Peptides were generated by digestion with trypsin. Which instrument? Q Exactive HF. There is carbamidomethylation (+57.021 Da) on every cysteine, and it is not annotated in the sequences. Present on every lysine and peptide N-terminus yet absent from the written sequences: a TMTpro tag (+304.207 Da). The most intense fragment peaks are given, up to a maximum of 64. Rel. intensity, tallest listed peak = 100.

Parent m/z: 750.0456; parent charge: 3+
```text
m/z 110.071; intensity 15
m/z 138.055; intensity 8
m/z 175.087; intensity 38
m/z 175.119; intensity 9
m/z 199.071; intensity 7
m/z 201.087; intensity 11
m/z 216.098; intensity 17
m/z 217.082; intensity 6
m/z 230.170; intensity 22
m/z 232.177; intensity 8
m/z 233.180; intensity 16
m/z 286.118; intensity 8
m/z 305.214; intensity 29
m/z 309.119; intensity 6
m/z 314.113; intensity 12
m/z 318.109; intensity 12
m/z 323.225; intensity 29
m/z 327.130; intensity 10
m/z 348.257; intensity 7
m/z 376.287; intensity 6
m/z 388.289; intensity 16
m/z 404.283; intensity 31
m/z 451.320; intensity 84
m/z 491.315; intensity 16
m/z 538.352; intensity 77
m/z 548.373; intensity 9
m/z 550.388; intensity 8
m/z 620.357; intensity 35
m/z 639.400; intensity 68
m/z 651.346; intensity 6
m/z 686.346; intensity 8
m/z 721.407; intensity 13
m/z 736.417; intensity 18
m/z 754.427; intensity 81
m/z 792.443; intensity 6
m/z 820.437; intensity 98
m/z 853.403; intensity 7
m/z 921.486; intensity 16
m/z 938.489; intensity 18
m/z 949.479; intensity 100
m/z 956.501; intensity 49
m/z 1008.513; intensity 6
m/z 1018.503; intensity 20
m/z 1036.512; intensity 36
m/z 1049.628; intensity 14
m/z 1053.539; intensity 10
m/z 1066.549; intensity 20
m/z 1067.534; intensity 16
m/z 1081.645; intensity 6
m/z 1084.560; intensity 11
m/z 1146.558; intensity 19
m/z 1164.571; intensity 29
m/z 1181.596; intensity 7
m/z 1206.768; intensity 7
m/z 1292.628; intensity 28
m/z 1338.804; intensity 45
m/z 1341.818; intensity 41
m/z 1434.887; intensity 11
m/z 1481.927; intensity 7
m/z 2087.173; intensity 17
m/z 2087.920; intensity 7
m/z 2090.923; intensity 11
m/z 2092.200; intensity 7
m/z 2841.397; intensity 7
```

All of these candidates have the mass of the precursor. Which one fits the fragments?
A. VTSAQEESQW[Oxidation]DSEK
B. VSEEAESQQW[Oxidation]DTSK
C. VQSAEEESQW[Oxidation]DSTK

B
Matches (b and y ions) = 2 for A, 14 for B and 8 for C.

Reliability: highly likely, 90%
Peak annotations: 949.479 b6; 820.437 b5; 451.320 y1; 754.427 y4; 538.352 y2; 639.400 y3; 956.501 y5; 1036.512 b7; 620.357 b3; 404.283 b1; 1164.571 b8; 305.214 whole tag; 1292.628 b9; 1018.503 b7-H2O; 1066.549 y6-H2O; 1146.558 b8-H2O; 938.489 y5-H2O; 736.417 y4-H2O; 216.098 int. SQ; 491.315 b2; 1067.534 y6-NH3; 921.486 a6; 318.109 int. W[Oxidation]D; 1084.560 y6; 201.087 int. EA; 199.071 int. SE-H2O; 1008.513 a7; 792.443 a5; 376.287 a1; 217.082 int. SE